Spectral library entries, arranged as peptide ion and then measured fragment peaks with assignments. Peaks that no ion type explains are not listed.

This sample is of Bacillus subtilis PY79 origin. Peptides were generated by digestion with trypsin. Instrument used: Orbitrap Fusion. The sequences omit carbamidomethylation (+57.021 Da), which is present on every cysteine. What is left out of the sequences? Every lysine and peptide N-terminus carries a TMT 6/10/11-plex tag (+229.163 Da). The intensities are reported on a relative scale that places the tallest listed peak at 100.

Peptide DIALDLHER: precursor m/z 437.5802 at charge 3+
870.52 Th, 2 <b_6> | 853.46 Th, 4 <y_7> | 782.42 Th, 10 <y_6> | 757.43 Th, 54 <b_5> | 669.33 Th, 39 <y_5> | 652.31 Th, 6 <y_5-17> | 651.32 Th, 2 <y_5-18> | 642.40 Th, 15 <b_4>
614.41 Th, 5 <a_4> | 554.31 Th, 46 <y_4> | 537.28 Th, 5 <y_4-17> | 529.32 Th, 100 <b_3> | 501.33 Th, 15 <a_3> | 495.22 Th, 3 <DLHE internal> | 458.28 Th, 89 <b_2> | 441.22 Th, 93 <y_3>
430.29 Th, 40 <a_2> | 424.20 Th, 12 <y_3-17> | 380.19 Th, 3 <LHE internal> | 366.18 Th, 9 <DLH internal> | 345.20 Th, 77 <b_1> | 304.16 Th, 29 <y_2> | 287.14 Th, 4 <y_2-17> | 286.15 Th, 3 <y_2-18>
267.11 Th, 10 <HE internal> | 251.15 Th, 10 <LH internal> | 249.10 Th, 3 <HE-18 internal> | 239.11 Th, 4 <HE-28 internal> | 230.17 Th, 10 <tag ion> | 229.12 Th, 2 <LD internal> | 223.16 Th, 3 <LH-28 internal> | 201.12 Th, 5 <LD-28 internal>
175.12 Th, 31 <y_1> | 158.09 Th, 3 <y_1-17> | 110.07 Th, 27 <H immonium>
Probability: 0.99